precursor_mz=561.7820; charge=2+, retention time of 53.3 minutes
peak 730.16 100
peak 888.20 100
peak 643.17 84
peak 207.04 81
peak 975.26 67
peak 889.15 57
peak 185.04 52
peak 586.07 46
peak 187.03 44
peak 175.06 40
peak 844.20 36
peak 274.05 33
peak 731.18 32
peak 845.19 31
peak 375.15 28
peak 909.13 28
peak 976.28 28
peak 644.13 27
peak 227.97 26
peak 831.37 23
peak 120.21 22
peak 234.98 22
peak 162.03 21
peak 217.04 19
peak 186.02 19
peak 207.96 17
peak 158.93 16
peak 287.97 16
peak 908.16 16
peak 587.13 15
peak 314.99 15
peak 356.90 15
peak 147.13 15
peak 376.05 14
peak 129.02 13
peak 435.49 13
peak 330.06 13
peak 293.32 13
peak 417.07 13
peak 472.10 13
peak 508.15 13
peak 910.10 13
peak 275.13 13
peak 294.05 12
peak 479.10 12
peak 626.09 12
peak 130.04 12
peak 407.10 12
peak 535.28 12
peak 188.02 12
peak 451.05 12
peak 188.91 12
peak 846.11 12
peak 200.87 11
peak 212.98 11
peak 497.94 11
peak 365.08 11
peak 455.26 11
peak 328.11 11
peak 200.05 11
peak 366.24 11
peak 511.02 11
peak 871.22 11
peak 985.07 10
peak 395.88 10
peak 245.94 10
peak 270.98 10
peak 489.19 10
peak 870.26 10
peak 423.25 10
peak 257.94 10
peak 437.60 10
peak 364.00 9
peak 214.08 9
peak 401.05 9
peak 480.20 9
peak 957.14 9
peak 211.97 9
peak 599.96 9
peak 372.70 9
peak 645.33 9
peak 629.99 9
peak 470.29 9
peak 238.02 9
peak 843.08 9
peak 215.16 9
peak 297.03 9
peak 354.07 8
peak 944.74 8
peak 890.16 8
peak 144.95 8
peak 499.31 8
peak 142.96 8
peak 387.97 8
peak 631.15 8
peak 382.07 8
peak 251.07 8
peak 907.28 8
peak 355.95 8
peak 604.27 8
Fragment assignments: 175.06 y1 +R, 287.97 y2 +L, 375.15 y3 +S, 489.19 y4 +N, 586.07 y5 +P, 643.17 y6 +G, 730.16 y7 +S, 831.37 y8 +T, 888.20 y9 +G, 975.26 y10 +S, 234.98 b2 +FS, 217.04 b2-H2O, 274.05 b3-H2O, 207.04 a2, 365.08 a4, 587.13 y5 13C, 644.13 y6 13C, 731.18 y7 13C, 889.15 y9 13C, 976.28 y10 13C
Peptide candidates:
1) FSGTSGPNSLR - 99%
Molecular formula: C47H75N15O17
Calculated mass: 1121.5465 Da
Bond coverage: 10 of 10
Protein: Sialoadhesin (SIGLEC1, Q9BZZ2)
Location: 465-475
Protein's organism: Homo sapiens
Precursor neutral mass: 1121.549 Da
Order taken from the database: none

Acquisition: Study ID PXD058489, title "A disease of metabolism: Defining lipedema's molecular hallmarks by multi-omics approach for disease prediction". Source species: Homo sapiens. Sample details: run type: fraction series; material: subcutaneous adipose tissue; fraction: gel slice 1. Digest: trypsin. Recorded on Orbitrap Fusion Lumos. The fragment scans are low resolution (about ±0.5 m/z).